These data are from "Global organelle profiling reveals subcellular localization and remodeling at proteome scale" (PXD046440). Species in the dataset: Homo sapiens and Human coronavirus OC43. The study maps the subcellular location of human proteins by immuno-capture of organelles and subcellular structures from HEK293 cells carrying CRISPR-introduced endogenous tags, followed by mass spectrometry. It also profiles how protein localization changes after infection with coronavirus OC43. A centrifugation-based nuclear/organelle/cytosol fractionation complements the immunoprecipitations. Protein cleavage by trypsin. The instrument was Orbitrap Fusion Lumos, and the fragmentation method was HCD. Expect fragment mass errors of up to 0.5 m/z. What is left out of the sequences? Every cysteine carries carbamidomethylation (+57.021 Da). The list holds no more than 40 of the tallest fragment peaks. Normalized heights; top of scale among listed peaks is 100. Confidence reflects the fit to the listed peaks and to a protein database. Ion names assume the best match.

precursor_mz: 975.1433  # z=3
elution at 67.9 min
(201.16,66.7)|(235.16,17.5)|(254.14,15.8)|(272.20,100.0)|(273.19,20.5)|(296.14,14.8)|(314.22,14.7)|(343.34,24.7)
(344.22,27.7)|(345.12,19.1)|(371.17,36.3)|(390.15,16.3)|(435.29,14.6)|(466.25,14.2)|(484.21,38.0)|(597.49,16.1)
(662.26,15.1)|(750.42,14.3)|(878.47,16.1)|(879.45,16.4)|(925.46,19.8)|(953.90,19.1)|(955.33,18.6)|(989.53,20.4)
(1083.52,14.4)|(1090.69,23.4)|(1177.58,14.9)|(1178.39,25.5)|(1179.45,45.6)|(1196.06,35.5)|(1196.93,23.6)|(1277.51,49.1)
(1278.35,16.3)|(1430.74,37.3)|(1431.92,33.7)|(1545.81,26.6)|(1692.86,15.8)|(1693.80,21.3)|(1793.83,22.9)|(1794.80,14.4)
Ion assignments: y7 955.33, y8 +Q 1083.52, y11 +PIH 1430.74, y12 +D 1545.81, y13 +F 1692.86, y14 +T 1793.83, y15++ +L 953.90, y20++ 1196.06, y21++ +Y 1277.51, b2 +AE 201.16, b3 +A 272.20, b4 +V 371.17, b21++ 1178.39, b3-H2O 254.14, y16++ or a10 989.53, y11 iso1 1431.92, y14 iso1 1794.80
Suggested sequence: AEAVYPDTVALTFDPIHQWLSCVYK, 0.99
Theoretical neutral mass: 2922.4262 Da
Error: -6.2 ppm
Explained intensity: 54%
Bonds covered: 12 of 24
Protein match: WD repeat-containing protein 62 (WDR62, O43379)
Position in protein: 355-379
Organism: Homo sapiens
Order not fixed by the main ion series: A1-E2, P6-A10, P15-H17, W19-S21, C22-K25